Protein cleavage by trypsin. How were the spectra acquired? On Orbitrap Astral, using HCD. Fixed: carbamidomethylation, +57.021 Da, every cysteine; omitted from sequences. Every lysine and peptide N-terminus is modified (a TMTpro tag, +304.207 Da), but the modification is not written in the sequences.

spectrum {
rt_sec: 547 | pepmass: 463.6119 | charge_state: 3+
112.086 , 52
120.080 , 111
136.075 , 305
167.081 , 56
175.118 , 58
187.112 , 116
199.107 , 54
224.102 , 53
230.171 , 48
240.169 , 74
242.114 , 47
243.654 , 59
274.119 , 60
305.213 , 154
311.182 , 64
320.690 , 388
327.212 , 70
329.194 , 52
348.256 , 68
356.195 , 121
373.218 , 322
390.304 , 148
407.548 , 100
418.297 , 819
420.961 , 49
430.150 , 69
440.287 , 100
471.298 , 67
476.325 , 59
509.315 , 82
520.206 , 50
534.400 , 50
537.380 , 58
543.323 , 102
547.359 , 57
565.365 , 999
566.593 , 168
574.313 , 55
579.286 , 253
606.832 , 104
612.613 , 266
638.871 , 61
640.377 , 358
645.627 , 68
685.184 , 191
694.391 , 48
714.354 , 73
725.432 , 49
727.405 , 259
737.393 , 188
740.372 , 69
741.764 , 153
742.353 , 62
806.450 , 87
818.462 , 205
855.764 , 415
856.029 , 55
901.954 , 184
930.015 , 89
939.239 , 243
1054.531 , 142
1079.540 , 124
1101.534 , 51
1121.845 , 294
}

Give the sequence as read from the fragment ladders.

Precursor at m/z 463.6119 and 3+, hence neutral mass 1387.814 Da.

y series, C-terminal end first, starting from the mass of water plus a proton (19.018):
y1 175.118: +156.100 = R
y3 373.218: +198.100 = possibly P + T
y5 543.323: +170.105 = possibly A + V, or G + L/I
y6 640.377: +97.054 = P
y7 727.405: +87.028 = S
Delta mass, final y ion to intact peptide (MH+): 661.42 = an unresolved gap

The b series is read from the N-terminus and starts from a proton (1.007):
b1 418.297: +417.290 = L/I with the terminal +304.21
b2 565.365: +147.068 = F

The complement of y 727.405 lies 97.06 from b 565.365: P

Putting the steps together: LFPSP(170.105 Da)(198.100 Da)R. This is not a full sequence. Any L could be I.

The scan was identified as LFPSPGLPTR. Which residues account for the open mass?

170.105: GL, 170.106 by calculation
198.100: PT, 198.100 by calculation
Calculated mass 1387.815 Da; observed 1387.814 Da.

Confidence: very high
Peak annotations:
112.086 imm(R-NH3)
120.080 imm(F)
175.118 y1
187.112 y3^2
199.107 internal PT
224.102 internal SPG-H2O
242.114 internal SPG
243.654 y4^2
305.213 tag ion
320.690 y6^2
356.195 y3-NH3
373.218 y3
390.304 a1
418.297 b1
543.323 y5
547.359 b2-H2O
565.365 b2
640.377 y6
727.405 y7
806.450 y8-H2O